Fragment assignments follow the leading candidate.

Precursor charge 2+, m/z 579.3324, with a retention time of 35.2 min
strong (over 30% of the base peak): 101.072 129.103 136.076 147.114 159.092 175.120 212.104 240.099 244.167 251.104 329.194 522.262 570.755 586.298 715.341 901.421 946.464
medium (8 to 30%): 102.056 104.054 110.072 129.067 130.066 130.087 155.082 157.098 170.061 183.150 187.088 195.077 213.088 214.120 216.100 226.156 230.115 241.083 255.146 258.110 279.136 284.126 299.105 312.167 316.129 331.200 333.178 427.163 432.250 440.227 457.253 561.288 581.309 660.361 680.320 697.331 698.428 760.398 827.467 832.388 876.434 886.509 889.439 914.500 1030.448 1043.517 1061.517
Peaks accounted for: 102.056 E immonium, 129.103 y1-H2O, 130.087 y1-NH3, 147.114 y1, 226.156 y2-H2O, 244.167 y2, 331.200 y3, 698.428 b6, 827.467 b7, 886.509 a8, 914.500 b8
Rank 1: RVSIIEESPK (highly likely, 90%)
PTMs: none
Share of listed intensity explained: 20%
Bonds covered: 4 of 9
Protein match: Alpha-1,4 glucan phosphorylase (GPH1, A0A1D8PQQ3)
Location: 475-484
Protein's organism: Candida albicans
Precursor neutral mass: 1156.650 Da
Order not fixed by the main ion series: R1-E6
Looks chimeric with: QEWEEQGPR/2 at m/z 579.77, with 175.120 y1, 258.110 b2, 329.194 y3, 457.253 y4, 586.298 y5, 715.341 y6, 901.421 y7

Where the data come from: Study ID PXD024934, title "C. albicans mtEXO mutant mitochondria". Taxon: Candida albicans. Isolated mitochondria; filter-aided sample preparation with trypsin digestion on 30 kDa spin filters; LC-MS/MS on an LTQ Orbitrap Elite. Recorded for this sample: material: isolated mitochondria; extract: FASP trypsin digest. The proteins had been digested by trypsin. Measured on LTQ Orbitrap Elite (HCD).